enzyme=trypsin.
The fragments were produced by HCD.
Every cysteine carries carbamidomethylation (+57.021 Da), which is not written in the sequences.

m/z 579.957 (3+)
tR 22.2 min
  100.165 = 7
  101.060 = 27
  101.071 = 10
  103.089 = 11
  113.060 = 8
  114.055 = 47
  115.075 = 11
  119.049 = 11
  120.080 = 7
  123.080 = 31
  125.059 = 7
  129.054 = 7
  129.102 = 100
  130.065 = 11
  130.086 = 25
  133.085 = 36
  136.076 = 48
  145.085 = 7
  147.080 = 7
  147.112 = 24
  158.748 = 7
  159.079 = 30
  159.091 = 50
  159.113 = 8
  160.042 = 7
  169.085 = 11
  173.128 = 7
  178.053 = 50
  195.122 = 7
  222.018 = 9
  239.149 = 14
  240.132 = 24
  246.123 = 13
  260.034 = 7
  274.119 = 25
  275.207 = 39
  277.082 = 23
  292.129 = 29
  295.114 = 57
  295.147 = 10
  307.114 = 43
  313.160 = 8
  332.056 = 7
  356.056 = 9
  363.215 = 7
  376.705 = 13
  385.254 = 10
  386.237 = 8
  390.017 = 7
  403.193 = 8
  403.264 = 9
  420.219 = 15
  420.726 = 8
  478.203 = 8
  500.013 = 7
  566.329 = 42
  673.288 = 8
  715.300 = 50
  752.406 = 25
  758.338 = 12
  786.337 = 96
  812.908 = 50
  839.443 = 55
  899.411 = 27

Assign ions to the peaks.
m/z 147.112: y1
m/z 275.207: y2
m/z 403.264: y3
m/z 566.329: y4
m/z 752.406: y5
m/z 376.705: y5^2
m/z 839.443: y6
m/z 420.219: y6^2
m/z 812.908: y13^2
m/z 114.055: b1
m/z 715.300: b6
m/z 786.337: b7
m/z 899.411: b8
m/z 129.102: y1-H2O
m/z 130.086: y1-NH3
m/z 385.254: y3-H2O
m/z 386.237: y3-NH3
m/z 292.129: b5-NH3^2
m/z 758.338: a7
m/z 246.123: int. SW-CO
m/z 274.119: int. SW
m/z 478.203: int. WYQ
m/z 101.071: imm(Q)
m/z 136.076: imm(Y)
m/z 159.091: imm(W)

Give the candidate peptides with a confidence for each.
(+42.01)-ASNERDAISWYQKK, 0.99

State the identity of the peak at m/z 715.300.
m/z 715.300 = b6; the first 6 residues (ASNERD), charge 1+.

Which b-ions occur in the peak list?
b1, b6, b7 and b8.

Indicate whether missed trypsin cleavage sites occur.
Yes; the enzyme missed 2, after R5 and K13.

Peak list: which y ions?
y1, y2, y3, y4, y5, y6 and y13.